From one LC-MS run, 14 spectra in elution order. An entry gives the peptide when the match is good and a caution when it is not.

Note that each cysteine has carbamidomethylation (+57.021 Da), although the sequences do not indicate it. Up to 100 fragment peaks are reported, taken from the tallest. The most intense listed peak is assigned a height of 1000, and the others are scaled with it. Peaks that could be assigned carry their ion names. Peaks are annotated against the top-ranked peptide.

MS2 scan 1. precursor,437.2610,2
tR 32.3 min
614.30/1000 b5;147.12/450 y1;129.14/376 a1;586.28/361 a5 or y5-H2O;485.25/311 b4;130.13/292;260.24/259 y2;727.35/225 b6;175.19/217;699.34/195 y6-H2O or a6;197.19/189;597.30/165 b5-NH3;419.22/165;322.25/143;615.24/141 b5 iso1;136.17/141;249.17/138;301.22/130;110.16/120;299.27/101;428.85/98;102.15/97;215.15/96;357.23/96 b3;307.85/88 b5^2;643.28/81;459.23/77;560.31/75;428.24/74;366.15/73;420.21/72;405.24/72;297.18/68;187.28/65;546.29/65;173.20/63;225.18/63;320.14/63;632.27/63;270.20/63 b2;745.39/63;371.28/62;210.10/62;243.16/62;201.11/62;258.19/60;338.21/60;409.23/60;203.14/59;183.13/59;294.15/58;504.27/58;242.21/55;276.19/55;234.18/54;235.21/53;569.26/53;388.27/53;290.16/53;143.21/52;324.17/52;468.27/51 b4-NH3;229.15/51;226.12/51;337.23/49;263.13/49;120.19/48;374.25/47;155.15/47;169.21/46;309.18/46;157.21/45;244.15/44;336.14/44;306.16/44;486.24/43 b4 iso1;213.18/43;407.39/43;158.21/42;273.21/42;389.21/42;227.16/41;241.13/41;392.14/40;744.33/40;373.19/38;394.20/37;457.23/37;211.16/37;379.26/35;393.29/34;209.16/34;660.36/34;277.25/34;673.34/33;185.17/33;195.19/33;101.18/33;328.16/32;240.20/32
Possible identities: {"RLSQELK": "medium, 70%"}

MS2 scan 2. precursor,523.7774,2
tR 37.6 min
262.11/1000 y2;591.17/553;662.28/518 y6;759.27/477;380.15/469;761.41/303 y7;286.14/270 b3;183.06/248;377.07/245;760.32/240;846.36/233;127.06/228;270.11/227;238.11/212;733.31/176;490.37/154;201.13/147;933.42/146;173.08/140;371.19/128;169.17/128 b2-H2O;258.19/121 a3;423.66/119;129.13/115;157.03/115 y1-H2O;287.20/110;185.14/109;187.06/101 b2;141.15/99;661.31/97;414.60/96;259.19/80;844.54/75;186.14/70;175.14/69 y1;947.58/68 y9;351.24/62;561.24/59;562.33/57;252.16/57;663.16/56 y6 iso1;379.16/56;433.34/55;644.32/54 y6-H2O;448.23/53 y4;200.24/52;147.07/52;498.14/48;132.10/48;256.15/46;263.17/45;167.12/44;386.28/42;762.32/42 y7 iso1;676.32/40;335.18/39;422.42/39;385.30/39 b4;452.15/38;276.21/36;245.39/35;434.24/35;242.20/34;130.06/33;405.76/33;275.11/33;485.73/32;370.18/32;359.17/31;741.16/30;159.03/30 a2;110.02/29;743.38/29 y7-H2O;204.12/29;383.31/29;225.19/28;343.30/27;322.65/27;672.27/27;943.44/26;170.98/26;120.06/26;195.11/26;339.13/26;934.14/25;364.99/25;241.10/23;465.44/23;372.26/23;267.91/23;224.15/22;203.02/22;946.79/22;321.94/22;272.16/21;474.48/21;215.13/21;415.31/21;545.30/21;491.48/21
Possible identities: {"VSVVDVDASR": "fairly high, 85%"}
Modified residues: none
Formula: C43H75N13O17

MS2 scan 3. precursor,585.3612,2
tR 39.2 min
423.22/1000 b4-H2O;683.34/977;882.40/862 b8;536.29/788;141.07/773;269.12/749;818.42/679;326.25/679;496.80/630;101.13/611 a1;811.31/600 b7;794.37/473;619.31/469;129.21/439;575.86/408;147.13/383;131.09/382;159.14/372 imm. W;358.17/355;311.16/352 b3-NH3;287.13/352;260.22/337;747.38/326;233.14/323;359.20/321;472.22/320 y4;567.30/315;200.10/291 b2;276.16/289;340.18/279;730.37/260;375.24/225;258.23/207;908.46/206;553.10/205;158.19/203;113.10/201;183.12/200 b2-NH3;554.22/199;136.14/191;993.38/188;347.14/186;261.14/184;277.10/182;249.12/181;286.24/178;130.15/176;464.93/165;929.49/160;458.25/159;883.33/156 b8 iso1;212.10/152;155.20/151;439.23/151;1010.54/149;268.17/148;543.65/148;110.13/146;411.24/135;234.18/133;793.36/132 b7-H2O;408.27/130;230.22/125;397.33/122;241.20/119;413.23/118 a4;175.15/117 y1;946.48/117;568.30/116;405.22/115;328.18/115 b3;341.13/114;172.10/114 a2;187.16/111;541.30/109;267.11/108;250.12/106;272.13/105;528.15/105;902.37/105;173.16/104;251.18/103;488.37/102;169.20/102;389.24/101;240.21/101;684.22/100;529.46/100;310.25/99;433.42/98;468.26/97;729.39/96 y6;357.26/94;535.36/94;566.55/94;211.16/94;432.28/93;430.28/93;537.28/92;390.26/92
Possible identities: {"KAQIAWIALR": "medium, 65%"}

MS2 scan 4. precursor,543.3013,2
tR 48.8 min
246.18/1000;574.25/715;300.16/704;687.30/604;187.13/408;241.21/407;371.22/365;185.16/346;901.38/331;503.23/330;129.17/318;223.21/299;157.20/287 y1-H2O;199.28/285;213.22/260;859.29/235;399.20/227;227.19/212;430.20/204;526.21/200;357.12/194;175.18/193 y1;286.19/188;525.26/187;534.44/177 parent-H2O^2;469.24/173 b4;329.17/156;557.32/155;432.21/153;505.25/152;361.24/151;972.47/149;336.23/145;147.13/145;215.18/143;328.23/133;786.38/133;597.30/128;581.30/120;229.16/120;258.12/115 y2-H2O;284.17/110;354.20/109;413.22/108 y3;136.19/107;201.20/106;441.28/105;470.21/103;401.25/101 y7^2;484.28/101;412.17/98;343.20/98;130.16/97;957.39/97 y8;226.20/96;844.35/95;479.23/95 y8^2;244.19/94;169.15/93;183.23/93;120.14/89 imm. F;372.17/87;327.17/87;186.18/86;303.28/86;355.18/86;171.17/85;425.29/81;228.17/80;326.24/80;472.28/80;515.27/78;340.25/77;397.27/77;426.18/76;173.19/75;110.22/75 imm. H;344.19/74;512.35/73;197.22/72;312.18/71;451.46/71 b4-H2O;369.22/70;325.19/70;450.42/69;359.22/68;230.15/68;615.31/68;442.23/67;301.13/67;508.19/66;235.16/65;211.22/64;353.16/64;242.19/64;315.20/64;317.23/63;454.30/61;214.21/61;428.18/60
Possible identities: {"QRLAFGHTR": "low, 50%", "IIADAAIDAGR": "very low, 5%"}
The fragments do not clearly separate these candidates.

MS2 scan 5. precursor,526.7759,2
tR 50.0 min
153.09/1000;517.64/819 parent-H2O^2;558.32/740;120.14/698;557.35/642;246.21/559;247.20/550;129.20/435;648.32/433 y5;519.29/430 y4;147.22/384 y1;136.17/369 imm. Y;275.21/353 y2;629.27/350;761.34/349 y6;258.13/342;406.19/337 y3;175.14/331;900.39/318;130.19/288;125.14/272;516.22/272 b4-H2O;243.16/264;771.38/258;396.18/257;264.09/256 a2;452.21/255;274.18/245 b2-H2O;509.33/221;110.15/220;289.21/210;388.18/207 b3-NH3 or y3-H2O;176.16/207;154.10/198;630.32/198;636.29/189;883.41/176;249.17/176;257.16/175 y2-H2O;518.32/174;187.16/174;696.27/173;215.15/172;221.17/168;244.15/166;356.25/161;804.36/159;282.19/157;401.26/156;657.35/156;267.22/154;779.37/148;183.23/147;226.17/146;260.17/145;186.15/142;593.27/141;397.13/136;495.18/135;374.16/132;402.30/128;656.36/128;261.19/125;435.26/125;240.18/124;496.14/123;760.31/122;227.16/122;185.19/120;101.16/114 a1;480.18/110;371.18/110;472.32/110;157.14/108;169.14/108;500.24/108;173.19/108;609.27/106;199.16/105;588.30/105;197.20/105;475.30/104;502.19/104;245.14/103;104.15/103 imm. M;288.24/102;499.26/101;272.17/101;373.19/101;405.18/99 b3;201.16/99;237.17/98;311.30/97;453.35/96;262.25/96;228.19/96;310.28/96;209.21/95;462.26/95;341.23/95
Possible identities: {"QYLELMQK": "high, 99%"}
Modified residues: none
Formula: C47H77N11O14S

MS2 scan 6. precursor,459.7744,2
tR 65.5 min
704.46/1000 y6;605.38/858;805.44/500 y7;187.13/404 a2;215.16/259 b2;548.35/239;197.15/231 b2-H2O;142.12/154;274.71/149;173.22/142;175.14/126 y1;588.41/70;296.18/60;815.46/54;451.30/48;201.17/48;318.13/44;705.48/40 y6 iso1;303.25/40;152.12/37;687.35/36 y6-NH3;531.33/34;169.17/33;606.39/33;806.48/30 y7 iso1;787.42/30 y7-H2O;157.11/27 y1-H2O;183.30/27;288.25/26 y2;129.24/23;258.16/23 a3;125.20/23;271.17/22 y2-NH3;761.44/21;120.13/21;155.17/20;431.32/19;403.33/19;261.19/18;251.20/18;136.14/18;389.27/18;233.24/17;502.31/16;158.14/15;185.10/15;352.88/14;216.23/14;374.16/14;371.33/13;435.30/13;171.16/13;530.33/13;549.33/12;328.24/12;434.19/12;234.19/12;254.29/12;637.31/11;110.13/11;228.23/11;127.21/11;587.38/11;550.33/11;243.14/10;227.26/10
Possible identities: {"ITAMTLLR": "low, 60%"}

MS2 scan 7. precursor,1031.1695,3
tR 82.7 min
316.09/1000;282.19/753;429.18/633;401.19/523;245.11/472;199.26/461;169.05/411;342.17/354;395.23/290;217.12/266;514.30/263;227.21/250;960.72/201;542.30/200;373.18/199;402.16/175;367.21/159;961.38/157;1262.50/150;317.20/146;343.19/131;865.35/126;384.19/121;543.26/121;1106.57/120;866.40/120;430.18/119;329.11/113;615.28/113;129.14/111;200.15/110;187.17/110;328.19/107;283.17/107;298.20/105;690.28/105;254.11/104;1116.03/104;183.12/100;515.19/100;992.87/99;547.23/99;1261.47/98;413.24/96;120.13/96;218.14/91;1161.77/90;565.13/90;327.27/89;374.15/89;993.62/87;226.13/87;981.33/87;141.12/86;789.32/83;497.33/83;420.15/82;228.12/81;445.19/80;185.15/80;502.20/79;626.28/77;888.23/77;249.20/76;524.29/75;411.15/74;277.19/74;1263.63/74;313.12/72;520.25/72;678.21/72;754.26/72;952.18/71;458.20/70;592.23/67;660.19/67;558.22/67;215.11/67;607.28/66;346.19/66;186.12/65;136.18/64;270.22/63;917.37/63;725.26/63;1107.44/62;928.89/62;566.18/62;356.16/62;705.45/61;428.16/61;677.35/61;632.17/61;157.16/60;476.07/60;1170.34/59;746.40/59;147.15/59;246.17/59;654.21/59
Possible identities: not identified

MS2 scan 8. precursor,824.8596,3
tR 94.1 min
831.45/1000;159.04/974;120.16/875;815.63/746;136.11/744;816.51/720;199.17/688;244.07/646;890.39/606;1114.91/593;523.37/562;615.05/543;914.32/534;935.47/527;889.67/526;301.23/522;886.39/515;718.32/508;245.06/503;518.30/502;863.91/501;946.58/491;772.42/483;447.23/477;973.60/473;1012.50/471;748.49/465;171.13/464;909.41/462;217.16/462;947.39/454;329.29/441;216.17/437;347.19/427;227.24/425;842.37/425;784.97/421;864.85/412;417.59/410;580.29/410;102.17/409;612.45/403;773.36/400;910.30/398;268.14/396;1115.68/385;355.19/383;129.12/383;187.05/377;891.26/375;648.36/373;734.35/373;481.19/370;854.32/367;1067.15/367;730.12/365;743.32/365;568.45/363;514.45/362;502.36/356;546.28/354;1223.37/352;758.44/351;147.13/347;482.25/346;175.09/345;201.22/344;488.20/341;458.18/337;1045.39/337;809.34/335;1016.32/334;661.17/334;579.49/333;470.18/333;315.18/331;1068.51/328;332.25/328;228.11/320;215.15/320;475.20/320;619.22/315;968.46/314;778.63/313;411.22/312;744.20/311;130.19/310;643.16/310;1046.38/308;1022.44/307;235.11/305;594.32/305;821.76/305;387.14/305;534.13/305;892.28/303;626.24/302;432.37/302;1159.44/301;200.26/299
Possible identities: unassigned

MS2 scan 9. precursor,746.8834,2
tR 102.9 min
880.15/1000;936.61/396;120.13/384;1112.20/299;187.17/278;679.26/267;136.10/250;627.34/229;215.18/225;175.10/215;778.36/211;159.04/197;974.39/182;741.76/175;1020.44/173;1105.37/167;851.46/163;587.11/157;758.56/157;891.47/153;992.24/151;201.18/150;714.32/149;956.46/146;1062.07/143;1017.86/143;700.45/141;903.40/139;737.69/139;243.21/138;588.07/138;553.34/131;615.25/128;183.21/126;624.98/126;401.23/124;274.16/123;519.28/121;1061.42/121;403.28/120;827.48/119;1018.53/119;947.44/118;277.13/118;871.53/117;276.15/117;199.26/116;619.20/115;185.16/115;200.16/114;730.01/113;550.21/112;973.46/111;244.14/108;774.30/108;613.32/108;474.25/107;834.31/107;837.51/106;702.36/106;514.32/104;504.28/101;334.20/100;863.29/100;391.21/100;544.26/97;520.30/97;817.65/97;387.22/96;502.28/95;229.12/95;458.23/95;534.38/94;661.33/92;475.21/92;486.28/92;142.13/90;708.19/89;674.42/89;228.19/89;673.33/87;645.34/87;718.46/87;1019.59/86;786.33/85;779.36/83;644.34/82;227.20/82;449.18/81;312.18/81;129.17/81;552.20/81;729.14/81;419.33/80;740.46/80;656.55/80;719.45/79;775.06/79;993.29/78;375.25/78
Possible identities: no confident match

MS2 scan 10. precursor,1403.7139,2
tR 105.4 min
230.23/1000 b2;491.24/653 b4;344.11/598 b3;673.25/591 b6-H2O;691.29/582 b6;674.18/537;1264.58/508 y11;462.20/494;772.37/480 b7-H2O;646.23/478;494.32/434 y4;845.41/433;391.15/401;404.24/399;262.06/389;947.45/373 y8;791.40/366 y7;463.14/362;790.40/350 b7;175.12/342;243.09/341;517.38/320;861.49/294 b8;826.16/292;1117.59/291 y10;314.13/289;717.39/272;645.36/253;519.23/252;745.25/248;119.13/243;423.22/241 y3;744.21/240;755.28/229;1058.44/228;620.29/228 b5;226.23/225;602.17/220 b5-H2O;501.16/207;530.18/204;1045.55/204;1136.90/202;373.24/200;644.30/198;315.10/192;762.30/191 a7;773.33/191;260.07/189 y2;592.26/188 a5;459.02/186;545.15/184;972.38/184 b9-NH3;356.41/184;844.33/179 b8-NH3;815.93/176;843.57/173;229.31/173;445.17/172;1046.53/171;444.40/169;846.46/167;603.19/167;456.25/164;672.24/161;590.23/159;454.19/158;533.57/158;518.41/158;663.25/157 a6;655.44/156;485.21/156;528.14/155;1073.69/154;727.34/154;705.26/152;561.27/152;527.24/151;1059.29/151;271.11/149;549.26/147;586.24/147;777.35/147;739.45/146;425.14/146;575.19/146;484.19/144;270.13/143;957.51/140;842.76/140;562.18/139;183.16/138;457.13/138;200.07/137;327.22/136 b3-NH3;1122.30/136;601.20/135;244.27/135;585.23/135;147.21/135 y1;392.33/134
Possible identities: {"TQNFEAVAQYQFDFGLRPSIAYLK": "high, 99%"}
Modified residues: none
Formula: C131H192N32O37

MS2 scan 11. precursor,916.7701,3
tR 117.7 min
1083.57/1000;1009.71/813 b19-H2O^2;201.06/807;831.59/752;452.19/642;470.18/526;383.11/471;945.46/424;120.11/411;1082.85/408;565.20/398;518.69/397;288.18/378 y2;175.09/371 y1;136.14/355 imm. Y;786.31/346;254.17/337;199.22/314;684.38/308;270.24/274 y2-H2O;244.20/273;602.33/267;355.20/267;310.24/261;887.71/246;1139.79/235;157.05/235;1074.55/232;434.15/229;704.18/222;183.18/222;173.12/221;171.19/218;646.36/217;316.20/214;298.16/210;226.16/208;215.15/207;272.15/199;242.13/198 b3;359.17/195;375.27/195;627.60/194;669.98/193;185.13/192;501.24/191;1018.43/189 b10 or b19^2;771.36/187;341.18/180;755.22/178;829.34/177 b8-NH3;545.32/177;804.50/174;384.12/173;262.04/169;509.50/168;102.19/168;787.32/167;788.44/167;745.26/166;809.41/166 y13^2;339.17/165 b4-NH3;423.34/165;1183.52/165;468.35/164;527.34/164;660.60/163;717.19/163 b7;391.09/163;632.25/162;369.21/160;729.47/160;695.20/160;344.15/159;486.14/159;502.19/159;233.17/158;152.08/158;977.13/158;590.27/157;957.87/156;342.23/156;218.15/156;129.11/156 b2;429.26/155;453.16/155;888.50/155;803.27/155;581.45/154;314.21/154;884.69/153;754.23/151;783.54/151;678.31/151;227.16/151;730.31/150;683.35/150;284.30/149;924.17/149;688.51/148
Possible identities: {"AGLNM[Oxidation]DVEGDLSRNLASLYDYM[Oxidation]IR": "low, 45%"}

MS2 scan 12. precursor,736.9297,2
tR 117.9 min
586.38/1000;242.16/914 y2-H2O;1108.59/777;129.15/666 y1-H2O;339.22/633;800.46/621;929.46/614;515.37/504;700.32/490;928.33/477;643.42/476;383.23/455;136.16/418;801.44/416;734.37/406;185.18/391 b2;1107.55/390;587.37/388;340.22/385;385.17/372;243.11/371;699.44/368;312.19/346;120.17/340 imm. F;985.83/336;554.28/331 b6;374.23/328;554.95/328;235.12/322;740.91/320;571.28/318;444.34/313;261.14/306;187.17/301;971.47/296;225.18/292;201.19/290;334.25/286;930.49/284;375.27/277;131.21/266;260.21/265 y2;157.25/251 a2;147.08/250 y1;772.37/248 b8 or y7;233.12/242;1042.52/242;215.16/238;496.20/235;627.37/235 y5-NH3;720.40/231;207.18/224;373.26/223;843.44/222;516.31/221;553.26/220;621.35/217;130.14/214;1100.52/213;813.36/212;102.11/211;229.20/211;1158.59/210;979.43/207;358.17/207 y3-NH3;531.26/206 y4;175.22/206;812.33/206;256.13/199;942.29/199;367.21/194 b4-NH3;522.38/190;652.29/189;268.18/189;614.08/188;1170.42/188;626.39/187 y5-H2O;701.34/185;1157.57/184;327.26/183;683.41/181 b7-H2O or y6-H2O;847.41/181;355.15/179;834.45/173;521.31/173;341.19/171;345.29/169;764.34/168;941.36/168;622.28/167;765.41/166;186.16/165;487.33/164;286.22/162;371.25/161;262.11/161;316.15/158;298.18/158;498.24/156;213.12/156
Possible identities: {"AIQALGFAGLRDLK": "low, 55%", "LDTLEKVREAGIK with an M+1 precursor": "very low, 5%"}
The fragments do not clearly separate these candidates.

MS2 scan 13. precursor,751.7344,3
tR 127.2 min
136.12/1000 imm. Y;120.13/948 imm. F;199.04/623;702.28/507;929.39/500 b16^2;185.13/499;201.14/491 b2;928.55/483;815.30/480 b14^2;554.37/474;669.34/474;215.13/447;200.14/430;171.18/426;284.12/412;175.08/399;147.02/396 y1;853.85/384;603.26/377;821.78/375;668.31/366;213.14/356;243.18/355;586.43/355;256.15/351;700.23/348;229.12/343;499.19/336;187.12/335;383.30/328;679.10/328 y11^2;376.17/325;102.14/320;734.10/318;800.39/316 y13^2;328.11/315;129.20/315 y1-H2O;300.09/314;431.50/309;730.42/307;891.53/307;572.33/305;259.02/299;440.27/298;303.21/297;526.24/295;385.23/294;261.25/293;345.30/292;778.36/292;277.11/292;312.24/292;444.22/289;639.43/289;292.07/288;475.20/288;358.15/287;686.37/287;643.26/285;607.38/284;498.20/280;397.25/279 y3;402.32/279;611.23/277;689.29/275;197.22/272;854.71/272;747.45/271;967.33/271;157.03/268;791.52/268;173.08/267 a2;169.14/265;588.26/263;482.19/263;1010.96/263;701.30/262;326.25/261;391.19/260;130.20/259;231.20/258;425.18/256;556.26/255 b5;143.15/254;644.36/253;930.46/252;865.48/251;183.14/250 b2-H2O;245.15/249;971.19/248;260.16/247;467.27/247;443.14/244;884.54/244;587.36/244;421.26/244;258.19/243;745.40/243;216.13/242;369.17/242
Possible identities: {"AELKNVQNIFSVERLDYSK": "low, 40%"}

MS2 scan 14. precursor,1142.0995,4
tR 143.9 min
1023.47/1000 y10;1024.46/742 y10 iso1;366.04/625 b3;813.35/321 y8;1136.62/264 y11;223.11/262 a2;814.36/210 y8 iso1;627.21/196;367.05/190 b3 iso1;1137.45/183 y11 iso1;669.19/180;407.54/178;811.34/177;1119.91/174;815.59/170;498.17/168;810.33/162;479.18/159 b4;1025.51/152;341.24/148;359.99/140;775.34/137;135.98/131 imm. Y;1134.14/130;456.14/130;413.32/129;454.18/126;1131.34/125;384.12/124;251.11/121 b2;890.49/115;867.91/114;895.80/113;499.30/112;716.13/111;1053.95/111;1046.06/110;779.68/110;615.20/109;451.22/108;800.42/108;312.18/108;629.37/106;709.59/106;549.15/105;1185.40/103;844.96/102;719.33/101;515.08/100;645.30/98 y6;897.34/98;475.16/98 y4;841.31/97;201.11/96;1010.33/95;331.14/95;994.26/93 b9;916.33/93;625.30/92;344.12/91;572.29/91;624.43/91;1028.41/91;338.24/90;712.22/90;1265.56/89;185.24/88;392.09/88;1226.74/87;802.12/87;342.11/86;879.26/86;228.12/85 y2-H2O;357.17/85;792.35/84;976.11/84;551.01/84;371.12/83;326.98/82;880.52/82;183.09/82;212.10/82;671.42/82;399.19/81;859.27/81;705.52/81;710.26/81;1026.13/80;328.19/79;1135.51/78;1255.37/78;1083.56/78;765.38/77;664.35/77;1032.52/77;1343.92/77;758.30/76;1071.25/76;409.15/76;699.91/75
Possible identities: {"SYDLPETTSEAELLALIDTLNADNTIDGILVQLPLPAGIDNVK": "fairly high, 90%"}
Modified residues: none
Formula: C202H330N48O71

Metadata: Proteins were subjected to digestion with trypsin. Spectra from Orbitrap Fusion Lumos. Fragment tolerance: 0.5 m/z.